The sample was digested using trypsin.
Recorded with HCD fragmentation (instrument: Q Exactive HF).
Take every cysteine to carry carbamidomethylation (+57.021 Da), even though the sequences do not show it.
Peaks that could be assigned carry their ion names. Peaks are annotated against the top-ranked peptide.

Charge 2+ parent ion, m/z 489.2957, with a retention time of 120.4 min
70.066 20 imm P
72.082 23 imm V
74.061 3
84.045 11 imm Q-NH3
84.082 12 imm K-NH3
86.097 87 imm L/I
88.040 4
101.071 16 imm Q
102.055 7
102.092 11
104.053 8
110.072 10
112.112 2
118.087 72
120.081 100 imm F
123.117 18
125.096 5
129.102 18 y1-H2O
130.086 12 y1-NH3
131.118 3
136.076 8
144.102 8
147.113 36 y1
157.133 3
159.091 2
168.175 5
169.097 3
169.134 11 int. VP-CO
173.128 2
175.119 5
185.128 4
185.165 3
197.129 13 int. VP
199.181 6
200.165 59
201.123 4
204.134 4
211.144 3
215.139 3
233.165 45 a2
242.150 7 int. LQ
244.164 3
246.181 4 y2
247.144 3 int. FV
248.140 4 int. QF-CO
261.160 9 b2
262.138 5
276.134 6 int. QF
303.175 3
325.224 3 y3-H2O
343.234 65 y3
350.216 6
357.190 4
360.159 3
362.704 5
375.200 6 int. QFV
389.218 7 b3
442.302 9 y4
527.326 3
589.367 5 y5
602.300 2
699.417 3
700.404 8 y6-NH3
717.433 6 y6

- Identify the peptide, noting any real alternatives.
  FLQFVPVK [high]

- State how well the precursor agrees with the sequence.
  Calc. m/z 489.2946, error +2.3 ppm.

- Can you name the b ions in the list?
  b2 and b3.